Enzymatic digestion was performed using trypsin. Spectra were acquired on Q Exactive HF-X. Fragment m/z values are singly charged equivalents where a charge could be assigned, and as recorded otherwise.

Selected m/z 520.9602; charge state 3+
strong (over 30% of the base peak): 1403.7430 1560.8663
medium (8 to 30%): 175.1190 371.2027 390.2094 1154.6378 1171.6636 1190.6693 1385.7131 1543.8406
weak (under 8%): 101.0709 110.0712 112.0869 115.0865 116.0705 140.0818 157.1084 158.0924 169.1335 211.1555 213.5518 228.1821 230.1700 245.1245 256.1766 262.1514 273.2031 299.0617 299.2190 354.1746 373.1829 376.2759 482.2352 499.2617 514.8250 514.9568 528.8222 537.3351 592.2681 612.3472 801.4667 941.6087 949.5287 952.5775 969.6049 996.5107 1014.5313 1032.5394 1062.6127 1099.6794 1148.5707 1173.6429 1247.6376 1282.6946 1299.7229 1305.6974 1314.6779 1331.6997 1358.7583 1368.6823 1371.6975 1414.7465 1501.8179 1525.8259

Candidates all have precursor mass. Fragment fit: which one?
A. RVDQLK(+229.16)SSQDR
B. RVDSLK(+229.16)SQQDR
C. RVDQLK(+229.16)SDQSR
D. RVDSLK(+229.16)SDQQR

The answer is C. How many b and y ions does each candidate match? 12 for A, 5 for B, 16 for C and 5 for D.

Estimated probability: 0.99
Assigned peaks:
1560.8663: precursor
1171.6636: b8
390.2094: y3
371.2027: b3
1190.6693: y8
175.1190: y1
1154.6378: b8-NH3
1305.6974: y9
230.1700: tag ion
969.6049: b6
158.0924: y1-NH3
112.0869: immonium R-NH3
354.1746: b3-NH3
499.2617: b4
1299.7229: b9
157.1084: y1-H2O
1173.6429: y8-NH3
941.6087: a6
514.9568: precursor-H2O+++
949.5287: y6
245.1245: y2-NH3
592.2681: y5
612.3472: b5
1062.6127: y7
262.1514: y2
952.5775: b6-NH3
528.8222: b7++
256.1766: b2
101.0709: immonium Q
482.2352: b4-NH3
373.1829: y3-NH3
1282.6946: b9-NH3
228.1821: a2